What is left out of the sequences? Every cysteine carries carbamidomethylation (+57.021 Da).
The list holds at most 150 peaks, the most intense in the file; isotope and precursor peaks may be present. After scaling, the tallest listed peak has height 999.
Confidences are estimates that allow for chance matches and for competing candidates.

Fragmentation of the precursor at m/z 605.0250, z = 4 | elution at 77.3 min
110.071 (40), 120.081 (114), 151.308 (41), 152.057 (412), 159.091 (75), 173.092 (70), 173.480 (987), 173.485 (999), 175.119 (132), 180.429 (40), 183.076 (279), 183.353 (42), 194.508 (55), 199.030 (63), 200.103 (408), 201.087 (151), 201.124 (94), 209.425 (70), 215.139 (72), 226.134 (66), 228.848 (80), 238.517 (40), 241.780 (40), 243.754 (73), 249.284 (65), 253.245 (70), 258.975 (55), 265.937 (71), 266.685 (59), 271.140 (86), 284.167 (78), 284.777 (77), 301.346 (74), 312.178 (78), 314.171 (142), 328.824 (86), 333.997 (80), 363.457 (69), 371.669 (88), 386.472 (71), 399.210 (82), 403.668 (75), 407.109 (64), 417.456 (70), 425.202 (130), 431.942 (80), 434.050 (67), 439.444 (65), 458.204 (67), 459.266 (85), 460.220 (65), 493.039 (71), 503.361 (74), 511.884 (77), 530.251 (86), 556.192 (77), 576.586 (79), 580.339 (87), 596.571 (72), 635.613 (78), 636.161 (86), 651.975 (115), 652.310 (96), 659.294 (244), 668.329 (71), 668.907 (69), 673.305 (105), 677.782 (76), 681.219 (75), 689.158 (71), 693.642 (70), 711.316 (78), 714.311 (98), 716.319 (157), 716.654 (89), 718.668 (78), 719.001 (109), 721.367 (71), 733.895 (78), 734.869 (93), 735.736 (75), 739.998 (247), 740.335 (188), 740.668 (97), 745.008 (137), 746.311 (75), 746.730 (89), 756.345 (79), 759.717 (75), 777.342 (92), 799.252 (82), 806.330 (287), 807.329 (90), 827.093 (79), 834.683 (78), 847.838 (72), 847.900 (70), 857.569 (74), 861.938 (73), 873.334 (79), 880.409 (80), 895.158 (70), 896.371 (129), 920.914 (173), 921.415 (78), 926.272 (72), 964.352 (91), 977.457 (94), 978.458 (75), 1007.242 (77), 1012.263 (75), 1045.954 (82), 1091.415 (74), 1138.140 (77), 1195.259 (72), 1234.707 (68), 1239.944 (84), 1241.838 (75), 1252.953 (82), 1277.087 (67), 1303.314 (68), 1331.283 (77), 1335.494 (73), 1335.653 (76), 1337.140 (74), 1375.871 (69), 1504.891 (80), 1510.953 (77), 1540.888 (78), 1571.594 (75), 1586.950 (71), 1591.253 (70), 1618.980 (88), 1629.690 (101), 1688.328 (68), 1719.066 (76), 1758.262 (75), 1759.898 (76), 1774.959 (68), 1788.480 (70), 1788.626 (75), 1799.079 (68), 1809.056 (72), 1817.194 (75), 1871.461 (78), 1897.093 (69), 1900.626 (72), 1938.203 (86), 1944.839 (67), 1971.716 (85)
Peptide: AQAELLNWHGSGM(+15.99)SIM(+15.99)EMSHR, 0.99
PTMs: oxidation on M13 and oxidation on M16
Elemental formula: C100H157N31O33S3
Intensity explained: 23%
Cleavages seen: 13 of 20
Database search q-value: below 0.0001
Species: Chlamydomonas reinhardtii
Matched peaks: 175.12 -> y1, 312.18 -> y2, 399.21 -> y3, 530.25 -> y4, 659.29 -> y5, 806.33 -> y6, 403.67 -> y6++, 677.78 -> y12++, 746.31 -> y13++, 896.37 -> y15++, 635.61 -> y16+++, 673.31 -> y17+++, 716.32 -> y18+++, 740.00 -> y19+++, 200.10 -> b2, 271.14 -> b3, 371.67 -> y6-CH4SO++, 714.31 -> y13-CH4SO++, 183.08 -> b2-NH3, 314.17 -> AEL internal, 110.07 -> immonium H, 159.09 -> immonium W, 716.65 -> y18+++ isotope, 740.34 -> y19+++ isotope, 740.67 -> y19+++ 2nd isotope, 807.33 -> y6 isotope

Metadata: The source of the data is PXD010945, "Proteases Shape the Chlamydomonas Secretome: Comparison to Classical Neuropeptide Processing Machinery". The specimen is from Chlamydomonas reinhardtii. Sample conditions: material: soluble secretome of mating gametes; extract: SDS-PAGE gel slice, tryptic digest. Digested with trypsin. For these measurements the instrument was Orbitrap Fusion and fragmentation was done by HCD.